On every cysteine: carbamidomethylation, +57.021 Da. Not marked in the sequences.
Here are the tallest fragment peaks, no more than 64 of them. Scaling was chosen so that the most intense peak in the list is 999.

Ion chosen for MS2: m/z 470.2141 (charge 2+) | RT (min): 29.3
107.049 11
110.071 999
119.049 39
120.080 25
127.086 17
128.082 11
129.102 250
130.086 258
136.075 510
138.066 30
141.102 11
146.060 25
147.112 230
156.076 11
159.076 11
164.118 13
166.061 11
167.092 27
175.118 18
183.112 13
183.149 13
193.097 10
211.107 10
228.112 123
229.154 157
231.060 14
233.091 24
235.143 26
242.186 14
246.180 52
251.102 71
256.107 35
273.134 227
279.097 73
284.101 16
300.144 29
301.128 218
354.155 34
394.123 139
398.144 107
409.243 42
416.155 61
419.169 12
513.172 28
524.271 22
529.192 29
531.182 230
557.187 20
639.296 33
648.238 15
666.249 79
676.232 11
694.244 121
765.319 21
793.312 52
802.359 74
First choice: HYDDYVK
Probability: 0.99
Elemental formula: C43H58N10O14
Error: +0.3 ppm
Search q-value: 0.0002
Assignments: 147.112 = y(1); 246.180 = y(2); 409.243 = y(3); 524.271 = y(4); 639.296 = y(5); 802.359 = y(6); 301.128 = b(2); 416.155 = b(3); 531.182 = b(4); 694.244 = b(5); 793.312 = b(6); 129.102 = y(1)-H2O; 130.086 = y(1)-NH3; 229.154 = y(2)-NH3; 398.144 = b(3)-H2O; 513.172 = b(4)-H2O; 676.232 = b(5)-H2O; 273.134 = a(2); 666.249 = a(5); 765.319 = a(6); 231.060 = int DD; 251.102 = int YD-CO; 279.097 = int YD; 394.123 = int YDD; 557.187 = int YDDY; 110.071 = imm H; 136.075 = imm Y

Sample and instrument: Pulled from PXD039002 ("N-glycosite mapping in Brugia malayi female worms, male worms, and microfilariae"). Species sampled: Brugia malayi. The sample: material: microfilariae; time: microfilariae; treatment: PNGase F deglycosylation in 18O water; extract: total tryptic peptides (no enrichment). Proteins were cut into peptides with trypsin. Acquisition: HCD on Q Exactive.